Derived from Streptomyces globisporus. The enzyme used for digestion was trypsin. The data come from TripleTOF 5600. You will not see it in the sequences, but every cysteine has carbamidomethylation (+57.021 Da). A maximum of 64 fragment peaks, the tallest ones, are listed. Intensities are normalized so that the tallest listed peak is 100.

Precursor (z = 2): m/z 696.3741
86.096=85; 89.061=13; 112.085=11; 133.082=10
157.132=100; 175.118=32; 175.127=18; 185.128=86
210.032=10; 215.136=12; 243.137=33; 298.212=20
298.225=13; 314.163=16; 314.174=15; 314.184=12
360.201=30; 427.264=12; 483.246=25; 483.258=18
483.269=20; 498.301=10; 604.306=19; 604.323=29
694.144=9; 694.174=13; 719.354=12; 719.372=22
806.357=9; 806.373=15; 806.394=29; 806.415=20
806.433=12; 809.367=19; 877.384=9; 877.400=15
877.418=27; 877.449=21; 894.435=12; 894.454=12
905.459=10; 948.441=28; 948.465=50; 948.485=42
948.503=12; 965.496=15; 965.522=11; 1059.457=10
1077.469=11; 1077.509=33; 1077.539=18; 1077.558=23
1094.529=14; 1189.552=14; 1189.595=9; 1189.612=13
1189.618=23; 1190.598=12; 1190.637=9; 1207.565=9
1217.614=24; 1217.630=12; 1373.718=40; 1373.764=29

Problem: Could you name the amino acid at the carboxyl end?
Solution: Arginine, symbol R.

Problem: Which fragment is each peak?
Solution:
175.118	y1 +R
360.201	y3 +GQ
894.454	y8
965.496	y9 +A
483.246	y9++
1094.529	y10 +E
604.306	y11++ +L
185.128	b2 +AI
298.212	b3 +L
498.301	b5 +EA
1217.630	b12
719.354	y6-NH3
806.394	y7-NH3
877.418	y8-NH3
948.465	y9-NH3
1077.509	y10-NH3
1189.612	y11-H2O
1190.598	y11-NH3
157.132	a2
86.096	imm. L/I

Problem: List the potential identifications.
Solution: AILEAASGYRGQR
Estimated confidence: 0.99

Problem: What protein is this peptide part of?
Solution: Large ribosomal subunit protein bL20 (rplT, A0A2U8NV05), residues 16 to 28.